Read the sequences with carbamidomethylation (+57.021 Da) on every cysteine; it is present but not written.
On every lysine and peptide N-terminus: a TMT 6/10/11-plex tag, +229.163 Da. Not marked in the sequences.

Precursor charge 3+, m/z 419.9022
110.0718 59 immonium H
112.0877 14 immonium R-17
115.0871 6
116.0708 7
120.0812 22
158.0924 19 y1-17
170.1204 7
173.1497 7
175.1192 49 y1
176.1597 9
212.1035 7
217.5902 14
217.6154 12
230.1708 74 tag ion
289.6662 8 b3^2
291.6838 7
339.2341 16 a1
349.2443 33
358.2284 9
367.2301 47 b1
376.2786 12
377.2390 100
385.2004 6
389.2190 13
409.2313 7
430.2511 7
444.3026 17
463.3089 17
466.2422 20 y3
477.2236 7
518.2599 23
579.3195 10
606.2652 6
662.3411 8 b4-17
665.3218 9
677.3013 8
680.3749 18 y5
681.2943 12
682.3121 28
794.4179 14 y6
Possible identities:
* HPNTIQYR	0.99
Neutral mass: 1256.685 Da
Residues whose order the peaks leave open: T4-I5, Q6-Y7

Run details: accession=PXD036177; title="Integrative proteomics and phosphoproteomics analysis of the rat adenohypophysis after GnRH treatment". The origin of the sample is Rattus norvegicus. Sample conditions: material: adenohypophysis; multiplexed conditions: negative control and GnRH (gonadorelin) treated. For digestion, trypsin was used. The instrument was Q Exactive HF, and the fragmentation method was HCD.